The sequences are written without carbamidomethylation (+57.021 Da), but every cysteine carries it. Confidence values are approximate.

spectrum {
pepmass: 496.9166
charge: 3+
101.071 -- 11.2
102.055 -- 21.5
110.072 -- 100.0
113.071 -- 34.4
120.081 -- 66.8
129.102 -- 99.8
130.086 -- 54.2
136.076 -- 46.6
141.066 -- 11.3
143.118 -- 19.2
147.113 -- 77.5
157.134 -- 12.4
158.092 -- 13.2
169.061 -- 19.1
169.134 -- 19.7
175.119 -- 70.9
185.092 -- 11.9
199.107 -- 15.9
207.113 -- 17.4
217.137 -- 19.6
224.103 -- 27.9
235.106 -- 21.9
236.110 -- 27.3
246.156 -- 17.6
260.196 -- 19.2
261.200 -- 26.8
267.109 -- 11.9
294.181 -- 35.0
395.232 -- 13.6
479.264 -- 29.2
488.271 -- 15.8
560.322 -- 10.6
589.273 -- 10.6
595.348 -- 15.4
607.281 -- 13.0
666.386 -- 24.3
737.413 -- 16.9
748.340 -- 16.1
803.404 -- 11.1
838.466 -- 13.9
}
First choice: EGTPEHTAAVTTFK, 99%
Modifications: none
Calculated monoisotopic mass: 1487.7256 Da
Precursor mass error: +1.6 ppm
Share of listed intensity explained: 58%
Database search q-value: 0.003
Taxon: Neurospora crassa
Stretches of unproven order: E1-E5, V10-T11
Fragment ions: 102.055: a1, 110.072: immonium H, 120.081: immonium F, 129.102: y1-H2O, 130.086: y1-NH3, 147.113: y1, 169.061: b2-H2O, 199.107: internal TP, 267.109: internal EH, 294.181: y2, 395.232: y3, 479.264: y9-H2O^2, 488.271: y9^2, 589.273: b12-H2O^2, 595.348: y5, 607.281: internal PEHTAA, 666.386: y6, 737.413: y7, 838.466: y8

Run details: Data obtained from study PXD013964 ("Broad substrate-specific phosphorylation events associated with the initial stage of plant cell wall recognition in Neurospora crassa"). Sample origin: Neurospora crassa. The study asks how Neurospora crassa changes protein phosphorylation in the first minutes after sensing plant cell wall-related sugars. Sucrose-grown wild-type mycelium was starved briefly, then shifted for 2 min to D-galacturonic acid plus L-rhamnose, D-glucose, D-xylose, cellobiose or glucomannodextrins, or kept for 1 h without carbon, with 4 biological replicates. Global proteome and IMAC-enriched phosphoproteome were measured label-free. Experimental condition: strain: FGSC 2489; genotype: wild type; medium: Vogel's salts, pre-grown on 2% sucrose; treatment: glucomannodextrins; dose: 2 mM; time: 2 minute. Digestion enzyme: trypsin. MS used: Q Exactive.